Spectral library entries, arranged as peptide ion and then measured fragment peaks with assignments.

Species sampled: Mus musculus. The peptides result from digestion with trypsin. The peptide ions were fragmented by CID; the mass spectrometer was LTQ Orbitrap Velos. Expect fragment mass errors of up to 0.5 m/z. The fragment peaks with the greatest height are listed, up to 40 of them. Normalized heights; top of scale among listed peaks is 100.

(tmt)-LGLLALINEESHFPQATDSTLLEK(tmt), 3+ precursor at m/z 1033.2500
618.41 9 y3
716.60 11 y11++
746.65 20
747.56 10
751.34 19 b12-H2O++
752.04 25
760.64 62 b12++
790.39 11 y12++
810.50 12 b6
820.08 37
834.19 62 b13++
835.10 10
919.64 17 y6
920.55 18
923.61 20 b7
924.81 12 b7 13C
946.77 11 b15++
970.82 13
982.20 10 b16++
1005.14 11
1010.39 11
1014.02 9
1090.41 22 b18++
1135.60 11 y8
1146.52 10
1231.98 10
1295.74 13 b10
1296.71 14
1362.02 11 b23++
1382.72 20 b11
1383.74 19 b11 13C
1431.74 100 y11
1432.75 84 y11 13C
1433.77 14
1435.56 12
1471.44 13
1578.74 13 y12
1579.77 15 y12 13C
1666.73 10
1667.83 11
Confidence: very strong, 99%

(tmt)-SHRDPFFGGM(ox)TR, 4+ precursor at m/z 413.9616
120.09 5 imm. F
212.21 3 y3++
240.64 3 y4++
260.08 3
269.20 18 y5++
276.12 4 y2
309.27 5
314.60 28
323.88 18 b6+++
342.66 22 y6++
343.36 3
363.04 4
363.67 54 b4++
366.77 6
372.92 37 b7+++
382.30 15
386.14 3
391.95 41 b8+++
396.15 13
398.03 8
399.46 7
405.09 14 y3-H2O or b9-H2O+++
408.11 9
423.17 5 y3
459.86 5
471.47 3
473.26 3
480.22 12 y4
485.18 100 b6++
485.83 23
537.17 50 y5
538.19 7 y5 13C
547.29 6
558.87 42 b7++
559.84 3
587.28 9 b8++
616.00 7 b9++
623.34 4
646.39 3
684.27 7 y6
Confidence: very strong, 99%

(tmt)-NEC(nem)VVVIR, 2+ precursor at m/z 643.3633
230.25 12
301.43 8
344.32 13 b1
361.15 79
473.25 39 b2
474.31 13 b2 13C
621.71 13
624.27 12
625.18 21
626.00 10
634.62 47 precursor-H2O++
635.39 10
663.24 14
667.26 9
695.48 9
701.30 19 b3
732.04 17
736.29 28
756.31 12
760.97 9
765.17 27
775.11 9
779.37 21
795.37 16
800.36 40 b4
813.41 27 y6
899.35 67 b5
925.44 100 y7-NH3
926.48 12 y7-NH3 13C
942.52 18 y7
985.40 24
998.46 86 b6
999.51 8 b6 13C
1056.57 13
1111.55 33 b7
1127.55 18
1128.50 32
1129.46 20
1130.58 25
1131.52 30
Confidence: very strong, 99%